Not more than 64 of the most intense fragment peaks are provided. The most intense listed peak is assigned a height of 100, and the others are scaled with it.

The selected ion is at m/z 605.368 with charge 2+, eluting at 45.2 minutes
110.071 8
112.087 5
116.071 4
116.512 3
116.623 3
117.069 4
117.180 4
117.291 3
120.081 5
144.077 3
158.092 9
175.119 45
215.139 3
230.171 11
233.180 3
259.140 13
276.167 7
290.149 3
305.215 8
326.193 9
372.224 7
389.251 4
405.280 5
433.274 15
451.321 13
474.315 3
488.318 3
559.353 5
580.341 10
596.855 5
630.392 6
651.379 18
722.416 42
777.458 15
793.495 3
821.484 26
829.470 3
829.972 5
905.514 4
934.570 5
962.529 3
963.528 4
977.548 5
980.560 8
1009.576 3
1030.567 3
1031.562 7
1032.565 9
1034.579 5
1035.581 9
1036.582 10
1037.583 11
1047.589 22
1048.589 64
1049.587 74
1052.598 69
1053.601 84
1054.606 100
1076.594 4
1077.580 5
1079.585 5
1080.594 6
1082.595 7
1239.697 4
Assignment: [+304.2071]-QFAAVLTR 99%
Modified residues: a TMTpro tag on the N-terminus
Formula: C49[13C]7H93N13[15N]2O14
Theoretical neutral mass: 1208.7202 Da
Bond coverage: 7 of 7
From protein: Importin-4 (IPO4, Q8TEX9)
Order not shown by the fragments: none
Peak labels: 175.119 [y1]; 276.167 [y2]; 389.251 [y3]; 488.318 [y4]; 559.353 [y5]; 630.392 [y6]; 777.458 [y7]; 433.274 [b1]; 580.341 [b2]; 651.379 [b3]; 722.416 [b4]; 821.484 [b5]; 934.570 [b6]; 158.092 [y1-NH3]; 259.140 [y2-NH3]; 372.224 [y3-NH3]; 405.280 [a1]; 596.855 [precursor-NH3++]; 290.149 [int(FAA)]; 112.087 [immonium R-NH3]; 120.081 [immonium F]; 305.215 [cleaved tag]

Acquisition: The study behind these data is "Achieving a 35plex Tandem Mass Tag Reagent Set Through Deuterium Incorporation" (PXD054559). Sample from Homo sapiens. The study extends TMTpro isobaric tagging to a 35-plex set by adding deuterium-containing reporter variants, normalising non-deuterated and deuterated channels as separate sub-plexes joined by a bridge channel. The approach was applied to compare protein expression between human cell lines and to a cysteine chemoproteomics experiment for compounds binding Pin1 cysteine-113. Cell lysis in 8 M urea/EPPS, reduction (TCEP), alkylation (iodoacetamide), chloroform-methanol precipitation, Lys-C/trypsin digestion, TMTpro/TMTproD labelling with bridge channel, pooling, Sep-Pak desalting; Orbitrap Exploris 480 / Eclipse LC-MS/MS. Digestion protease: trypsin. Ion dissociation was performed by HCD.